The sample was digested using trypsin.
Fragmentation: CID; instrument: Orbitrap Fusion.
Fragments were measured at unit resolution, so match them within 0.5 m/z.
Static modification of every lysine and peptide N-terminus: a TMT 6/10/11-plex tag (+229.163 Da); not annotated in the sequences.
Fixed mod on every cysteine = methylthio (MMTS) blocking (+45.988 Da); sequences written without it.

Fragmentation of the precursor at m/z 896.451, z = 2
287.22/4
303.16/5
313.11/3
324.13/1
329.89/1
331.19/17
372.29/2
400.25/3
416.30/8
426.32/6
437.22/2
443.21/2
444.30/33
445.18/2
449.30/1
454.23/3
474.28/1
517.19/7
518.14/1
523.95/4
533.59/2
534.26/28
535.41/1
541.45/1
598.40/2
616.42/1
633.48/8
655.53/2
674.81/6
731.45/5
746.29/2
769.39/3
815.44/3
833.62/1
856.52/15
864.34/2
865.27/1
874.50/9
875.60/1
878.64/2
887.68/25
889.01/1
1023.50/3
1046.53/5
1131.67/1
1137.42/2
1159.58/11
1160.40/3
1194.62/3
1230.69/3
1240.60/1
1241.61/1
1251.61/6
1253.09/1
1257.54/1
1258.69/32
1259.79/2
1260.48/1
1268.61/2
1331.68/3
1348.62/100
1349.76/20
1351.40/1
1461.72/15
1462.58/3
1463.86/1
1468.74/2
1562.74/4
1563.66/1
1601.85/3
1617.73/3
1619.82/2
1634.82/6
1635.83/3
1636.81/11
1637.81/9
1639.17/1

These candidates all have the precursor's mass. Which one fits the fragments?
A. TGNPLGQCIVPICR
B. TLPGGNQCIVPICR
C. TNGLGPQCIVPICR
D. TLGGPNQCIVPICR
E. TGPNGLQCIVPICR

(B)

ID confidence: high, 99%
Annotated peaks:
- 1348.62: y12
- 444.30: b2
- 1258.69: b10
- 534.26: y4
- 887.68: precursor-H2O(2+)
- 1349.76: y12 isotope
- 331.19: b1
- 1461.72: y13
- 1159.58: b9
- 633.48: y5
- 416.30: a2
- 517.19: y4-NH3
- 426.32: b2-H2O
- 674.81: y12(2+)
- 1251.61: y11
- 731.45: y13(2+)
- 303.16: a1
- 1046.53: b8
- 1617.73: b13
- 1194.62: y10
- 1331.68: y12-NH3
- 1023.50: y8
- 769.39: b6
- 1230.69: a10
- 1462.58: y13 isotope
- 1160.40: b9 isotope
- 445.18: b2 isotope
- 1259.79: b10 isotope
- 437.22: y3
- 535.41: y4 isotope
- 324.13: y2
- 518.14: y4-NH3 isotope